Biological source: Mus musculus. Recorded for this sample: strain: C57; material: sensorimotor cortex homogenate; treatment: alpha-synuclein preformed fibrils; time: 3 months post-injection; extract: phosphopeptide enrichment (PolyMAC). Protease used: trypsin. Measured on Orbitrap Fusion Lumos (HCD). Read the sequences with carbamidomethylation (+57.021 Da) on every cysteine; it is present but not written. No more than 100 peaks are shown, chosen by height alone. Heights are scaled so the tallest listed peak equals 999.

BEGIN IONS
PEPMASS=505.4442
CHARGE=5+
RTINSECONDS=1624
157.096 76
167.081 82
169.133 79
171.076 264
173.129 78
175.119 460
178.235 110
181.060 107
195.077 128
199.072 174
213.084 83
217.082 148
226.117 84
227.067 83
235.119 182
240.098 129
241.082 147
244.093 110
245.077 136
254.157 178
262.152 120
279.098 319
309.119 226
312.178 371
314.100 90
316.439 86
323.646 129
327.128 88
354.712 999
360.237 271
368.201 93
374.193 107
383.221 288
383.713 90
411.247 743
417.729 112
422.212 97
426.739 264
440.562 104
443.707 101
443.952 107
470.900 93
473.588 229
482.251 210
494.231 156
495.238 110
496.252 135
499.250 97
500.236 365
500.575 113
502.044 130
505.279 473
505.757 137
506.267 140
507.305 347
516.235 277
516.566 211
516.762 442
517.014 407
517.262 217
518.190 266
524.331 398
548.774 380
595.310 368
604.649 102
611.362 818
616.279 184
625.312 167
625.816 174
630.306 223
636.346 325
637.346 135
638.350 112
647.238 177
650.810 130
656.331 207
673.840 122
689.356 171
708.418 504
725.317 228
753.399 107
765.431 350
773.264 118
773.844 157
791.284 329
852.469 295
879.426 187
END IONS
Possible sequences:
1. ESQDPHSIHDKELQDQEFGKR (99%)
Modifications: none; Chemical formula: C106H163N33O39; Bonds covered: 11 of 20; Protein match: 182 kDa tankyrase-1-binding protein (Tnks1bp1, P58871); Protein positions: 844-864; Measured neutral mass: 2522.185 Da
Annotation:
ion	m/z
y1	175.119
b2-18	199.072
b2	217.082
y4^2	254.157
b3-18	327.128
y3	360.237
y9^3	374.193
p-17^5	502.044
y4	507.305
b9^2	516.235
y10^2	625.312
y10^2 iso1	625.816
y5	636.346
y5 iso1	637.346
y5 iso2	638.350
y16^3	656.331
y11^2	689.356
y7	879.426
Likely co-fragmented peptide: QEYDESGPSIVHR, 3+, precursor 506.24. Ions: y2 312.178, y3 411.247, y4 524.331, y5 611.362, y6 708.418, y8 852.469